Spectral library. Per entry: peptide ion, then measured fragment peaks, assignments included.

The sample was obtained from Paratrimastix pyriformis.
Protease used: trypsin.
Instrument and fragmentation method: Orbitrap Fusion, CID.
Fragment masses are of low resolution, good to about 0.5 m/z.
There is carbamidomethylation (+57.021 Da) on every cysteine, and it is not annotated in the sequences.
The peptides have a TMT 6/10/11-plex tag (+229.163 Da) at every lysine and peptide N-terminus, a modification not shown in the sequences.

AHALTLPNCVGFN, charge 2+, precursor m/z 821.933
(372.20,6.9%)
(436.29,6.9%) (y4)
(438.30,8.3%) (b2)
(471.22,4.8%)
(509.21,11.6%) (b3)
(524.29,6.8%) (b8²⁺)
(528.19,5.3%)
(558.87,17.0%)
(590.22,6.9%)
(594.33,4.7%) (a4)
(596.35,6.6%) (y5)
(604.26,34.8%) (b9²⁺ or b4-H2O)
(608.31,35.0%)
(622.41,27.6%) (b4)
(639.81,8.0%)
(645.02,4.9%)
(653.86,42.4%) (b10²⁺)
(675.20,12.7%)
(679.30,4.2%)
(682.40,81.4%) (b11²⁺)
(705.46,38.9%) (b5-H2O)
(706.96,4.3%)
(723.48,35.3%) (b5)
(741.98,43.6%)
(755.88,72.7%) (b12²⁺)
(757.17,7.3%)
(790.04,46.6%)
(792.53,8.3%)
(804.62,12.9%)
(807.36,84.7%) (y7)
(808.23,4.2%) (y7 13C)
(808.84,8.9%)
(813.37,70.8%) (parent-H2O²⁺)
(836.54,100.0%) (b6)
(920.54,14.6%) (y8)
(1021.59,7.7%) (y9)
(1047.65,9.5%) (b8)
(1116.77,7.1%)
(1207.76,6.9%) (b9)
(1306.91,4.2%) (b10)
Conf.: confident, 99%